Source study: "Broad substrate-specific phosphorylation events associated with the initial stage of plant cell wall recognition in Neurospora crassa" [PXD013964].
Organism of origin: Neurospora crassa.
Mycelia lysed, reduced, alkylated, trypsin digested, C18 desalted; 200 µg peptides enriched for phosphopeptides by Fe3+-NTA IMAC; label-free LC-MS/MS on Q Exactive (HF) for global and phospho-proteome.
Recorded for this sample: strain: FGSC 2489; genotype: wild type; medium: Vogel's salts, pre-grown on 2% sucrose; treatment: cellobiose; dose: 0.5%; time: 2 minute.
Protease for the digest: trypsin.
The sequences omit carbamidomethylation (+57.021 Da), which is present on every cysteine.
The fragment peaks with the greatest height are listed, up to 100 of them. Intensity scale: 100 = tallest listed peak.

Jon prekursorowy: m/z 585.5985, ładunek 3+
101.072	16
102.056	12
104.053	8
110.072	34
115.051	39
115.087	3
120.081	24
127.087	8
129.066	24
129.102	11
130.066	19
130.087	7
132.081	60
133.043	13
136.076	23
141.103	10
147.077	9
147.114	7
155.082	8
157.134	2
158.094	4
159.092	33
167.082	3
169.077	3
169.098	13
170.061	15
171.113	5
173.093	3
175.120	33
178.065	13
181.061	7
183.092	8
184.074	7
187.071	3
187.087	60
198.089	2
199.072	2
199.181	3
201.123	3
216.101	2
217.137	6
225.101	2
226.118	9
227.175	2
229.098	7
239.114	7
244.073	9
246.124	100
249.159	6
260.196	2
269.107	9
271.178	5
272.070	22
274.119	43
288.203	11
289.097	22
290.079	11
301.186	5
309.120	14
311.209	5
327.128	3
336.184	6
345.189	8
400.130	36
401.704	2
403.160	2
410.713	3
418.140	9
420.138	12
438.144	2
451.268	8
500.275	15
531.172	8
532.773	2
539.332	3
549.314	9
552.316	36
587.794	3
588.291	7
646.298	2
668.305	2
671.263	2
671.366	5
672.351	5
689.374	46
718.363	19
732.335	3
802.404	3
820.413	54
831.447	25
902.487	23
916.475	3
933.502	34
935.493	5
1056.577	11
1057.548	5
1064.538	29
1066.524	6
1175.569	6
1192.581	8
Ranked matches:
1) SWECQMLMHTYLR | 99%
Mods: only the fixed ones
Formula: C76H115N21O21S3
Calculated monoisotopic mass: 1753.7739 Da
Intensity explained: 56%
Protein match: Glucose-6-phosphate 1-epimerase (NCU02786, V5IRA9)
Protein positions: 199-211
Fragment assignments: 246.12 (a2), 820.41 (y6), 689.37 (y5), 274.12 (b2), 552.32 (y4), 400.13 (int ECQ-H2O), 933.50 (y7), 110.07 (imm(H)), 159.09 (imm(W)), 175.12 (y1), 1064.54 (y8), 136.08 (imm(Y)), 289.10 (int CQ), 272.07 (int EC-H2O), 101.07 (imm(Q)), 133.04 (imm(C(cam))), 420.14 (int CQM), 102.06 (imm(E)), 290.08 (int EC), 288.20 (y2), 269.11 (int MH), 418.14 (int ECQ), 345.19 (y5 2+), 104.05 (imm(M)), 1192.58 (y9), 451.27 (y3), 588.29 (y9-NH3 2+), 239.11 (int HT), 336.18 (y5-H2O 2+), 1175.57 (y9-NH3), 672.35 (y5-NH3), 271.18 (y2-NH3), 671.37 (y5-H2O), 158.09 (y1-NH3), 802.40 (y6-H2O), 732.34 (y11-H2O 2+), 410.71 (y6 2+), 916.48 (y7-NH3), 587.79 (y9-H2O 2+), 532.77 (y8 2+), 668.31 (y10-NH3 2+), 403.16 (b3), 401.70 (y6-H2O 2+)